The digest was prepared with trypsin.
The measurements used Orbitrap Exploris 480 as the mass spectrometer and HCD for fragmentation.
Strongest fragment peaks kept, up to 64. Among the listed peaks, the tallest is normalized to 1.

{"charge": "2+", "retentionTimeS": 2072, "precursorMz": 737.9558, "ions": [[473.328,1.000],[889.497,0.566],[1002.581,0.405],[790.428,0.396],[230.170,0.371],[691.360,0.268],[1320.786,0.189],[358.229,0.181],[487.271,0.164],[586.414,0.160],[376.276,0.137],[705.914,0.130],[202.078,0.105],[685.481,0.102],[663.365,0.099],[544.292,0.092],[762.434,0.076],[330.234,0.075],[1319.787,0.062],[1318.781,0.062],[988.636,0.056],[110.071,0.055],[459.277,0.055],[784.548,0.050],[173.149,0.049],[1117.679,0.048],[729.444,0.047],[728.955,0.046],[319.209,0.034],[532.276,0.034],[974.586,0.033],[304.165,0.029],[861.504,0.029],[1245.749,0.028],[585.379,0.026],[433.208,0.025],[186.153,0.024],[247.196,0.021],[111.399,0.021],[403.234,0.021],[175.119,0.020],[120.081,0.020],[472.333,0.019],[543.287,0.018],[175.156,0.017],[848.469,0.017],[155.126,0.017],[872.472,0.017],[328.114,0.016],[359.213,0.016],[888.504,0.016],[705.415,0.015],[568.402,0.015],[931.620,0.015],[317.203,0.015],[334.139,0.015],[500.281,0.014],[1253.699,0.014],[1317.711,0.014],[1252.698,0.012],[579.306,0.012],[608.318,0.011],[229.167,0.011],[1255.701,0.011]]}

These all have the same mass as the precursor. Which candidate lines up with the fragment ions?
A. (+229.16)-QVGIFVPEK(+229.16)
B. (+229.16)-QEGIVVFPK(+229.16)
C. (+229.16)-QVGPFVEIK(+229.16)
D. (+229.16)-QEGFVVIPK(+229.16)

Answer: D, (+229.16)-QEGFVVIPK(+229.16). The number of matched b and y ions is 3 for A, 9 for B, 3 for C and 15 for D.

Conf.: high, 99%
Labelled peaks:
m/z 120.081: immonium F
m/z 230.170: intact tag
m/z 304.165: internal GFV
m/z 330.234: a1
m/z 334.139: internal EGF
m/z 358.229: b1
m/z 376.276: y1
m/z 403.234: internal GFVV
m/z 433.208: internal EGFV
m/z 459.277: a2
m/z 473.328: y2
m/z 487.271: b2
m/z 544.292: b3
m/z 568.402: y3-H2O
m/z 586.414: y3
m/z 663.365: a4
m/z 685.481: y4
m/z 691.360: b4
m/z 728.955: p-H2O++
m/z 729.444: p-NH3++
m/z 762.434: a5
m/z 784.548: y5
m/z 790.428: b5
m/z 861.504: a6
m/z 872.472: b6-NH3
m/z 889.497: b6
m/z 931.620: y6
m/z 974.586: a7
m/z 988.636: y7
m/z 1002.581: b7
m/z 1117.679: y8